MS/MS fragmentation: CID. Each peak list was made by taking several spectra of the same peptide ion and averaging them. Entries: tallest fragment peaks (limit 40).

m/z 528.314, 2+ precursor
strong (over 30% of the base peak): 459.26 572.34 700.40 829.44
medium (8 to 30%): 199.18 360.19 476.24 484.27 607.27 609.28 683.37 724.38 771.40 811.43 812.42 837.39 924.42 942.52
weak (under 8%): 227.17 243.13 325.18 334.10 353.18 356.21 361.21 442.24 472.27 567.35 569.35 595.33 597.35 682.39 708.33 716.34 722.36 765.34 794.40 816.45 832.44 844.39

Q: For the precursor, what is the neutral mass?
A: 1054.613 Da, where the mass equals 2 times (m/z − 1.00728).

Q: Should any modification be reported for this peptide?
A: No, nothing to report.

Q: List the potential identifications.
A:
* LLEQIVQGR, 99%

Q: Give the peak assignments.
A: 199.18 = a2, 227.17 = b2, 243.13 = int LE, 356.21 = b3, 360.19 = y3, 442.24 = y4-NH3, 459.26 = y4, 484.27 = b4, 569.35 = a5, 572.34 = y5, 597.35 = b5, 683.37 = y6-NH3, 700.40 = y6, 811.43 = y7-H2O, 812.42 = y7-H2O iso1, 829.44 = y7, 942.52 = y8

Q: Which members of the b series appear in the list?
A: b2, b3, b4 and b5.